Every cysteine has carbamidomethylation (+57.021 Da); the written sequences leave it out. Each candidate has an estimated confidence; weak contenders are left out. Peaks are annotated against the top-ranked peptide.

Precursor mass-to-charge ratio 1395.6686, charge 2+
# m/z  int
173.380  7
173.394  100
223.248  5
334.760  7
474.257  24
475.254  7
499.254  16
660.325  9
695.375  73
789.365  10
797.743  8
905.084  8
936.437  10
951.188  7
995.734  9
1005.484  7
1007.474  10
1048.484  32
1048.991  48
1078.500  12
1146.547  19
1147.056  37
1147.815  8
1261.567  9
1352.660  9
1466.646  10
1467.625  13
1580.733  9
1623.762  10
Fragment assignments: 474.257 y_4, 660.325 y_6 +AD, 789.365 y_7 +E, 936.437 y_8 +F, 1007.474 y_9 +A, 1078.500 y_10 +A, 1466.646 y_13 +DCL, 1048.484 y_19 2+, 1146.547 y_21 2+ +PV, 499.254 b_6, 695.375 b_8 +PV, 1048.991 y_19 2+ iso1, 1147.056 y_21 2+ iso1
Best hit: VGIGGDPVPGTNFIDCLAAFEADPETK (confidence 0.90)
Modifications: only the fixed ones | Molecular formula: C123H188N30O42S | Backbone bonds with an ion: 9 of 26 | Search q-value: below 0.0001 | Measured neutral mass: 2789.323 Da | Peptide ends: one end was not made by the enzyme | Residues the ladder does not order: V1-D6, P7-V8, P9-I14, D15-L17, A22-D23, P24-K27

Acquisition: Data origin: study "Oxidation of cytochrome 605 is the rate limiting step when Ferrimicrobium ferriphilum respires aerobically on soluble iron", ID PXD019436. The sample derives from Ferrimicrobium acidiphilum DSM 19497. Recorded for this sample: run type: fraction series; strain: DSM 19497; material: cells; fraction: basic reverse phase fraction 11. Enzyme used for proteolysis: trypsin. Mass spectrometer: Orbitrap Fusion. Fragmentation method: HCD.